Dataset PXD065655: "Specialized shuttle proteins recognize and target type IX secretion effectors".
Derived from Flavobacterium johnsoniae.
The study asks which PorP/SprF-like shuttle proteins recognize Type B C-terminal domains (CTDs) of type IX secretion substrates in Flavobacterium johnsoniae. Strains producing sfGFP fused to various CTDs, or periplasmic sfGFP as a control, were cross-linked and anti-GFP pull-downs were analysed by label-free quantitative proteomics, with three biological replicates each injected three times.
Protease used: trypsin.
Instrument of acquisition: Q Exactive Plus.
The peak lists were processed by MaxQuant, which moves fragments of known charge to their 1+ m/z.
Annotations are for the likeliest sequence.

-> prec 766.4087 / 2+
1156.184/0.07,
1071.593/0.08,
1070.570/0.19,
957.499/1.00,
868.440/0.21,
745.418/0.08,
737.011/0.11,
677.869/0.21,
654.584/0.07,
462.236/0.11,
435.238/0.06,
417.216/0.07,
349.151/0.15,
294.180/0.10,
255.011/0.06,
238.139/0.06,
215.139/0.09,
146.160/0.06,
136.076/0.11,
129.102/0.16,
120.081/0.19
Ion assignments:
Imm-F	120.081
y1-H2O	129.102
b4	349.151
b5	462.236
y6	745.418
y8	957.499
y9	1070.570
Potential peptides:
* GGSFLLPDAEEIRK (prob. 90%)
Elemental formula: C68H110N18O22
Theoretical neutral mass: 1530.8042 Da
Share of listed intensity explained: 58%
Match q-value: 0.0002
Order not fixed by the main ion series: G1-F4, P7-D8, A9-K14